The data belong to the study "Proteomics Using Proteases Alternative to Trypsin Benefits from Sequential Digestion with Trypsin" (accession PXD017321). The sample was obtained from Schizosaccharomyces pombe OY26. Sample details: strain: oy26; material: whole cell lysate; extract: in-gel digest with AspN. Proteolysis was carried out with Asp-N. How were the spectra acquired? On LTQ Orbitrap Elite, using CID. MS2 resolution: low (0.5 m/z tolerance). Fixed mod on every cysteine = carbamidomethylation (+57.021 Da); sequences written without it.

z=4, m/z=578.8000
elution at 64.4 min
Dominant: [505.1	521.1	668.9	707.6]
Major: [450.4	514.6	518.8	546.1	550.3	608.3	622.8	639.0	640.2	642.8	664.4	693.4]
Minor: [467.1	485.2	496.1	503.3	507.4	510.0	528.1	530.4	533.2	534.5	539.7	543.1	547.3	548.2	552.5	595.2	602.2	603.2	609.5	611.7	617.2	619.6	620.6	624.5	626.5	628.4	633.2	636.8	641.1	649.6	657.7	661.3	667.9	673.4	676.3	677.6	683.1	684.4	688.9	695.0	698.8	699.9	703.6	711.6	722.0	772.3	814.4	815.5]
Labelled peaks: [(608.3, "y5+"), (772.3, "b6+"), (642.8, "b10++")]
Proposed peptides:
- DREELEKRVEEYKKKFGE	98%
Modifications: none; Precursor error: -4.3 ppm; Intensity explained: 6%; Bonds covered: 3 of 17; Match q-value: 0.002; Source protein: Probable pyridoxamine 5'-phosphate oxidase (SPAC1093.02, Q9UTQ1); Location: 160-177; Taxon: Schizosaccharomyces pombe; Precursor neutral mass: 2311.171 Da; Order taken from the database: D1-E6, K7-E10, E11-K13, K14-E18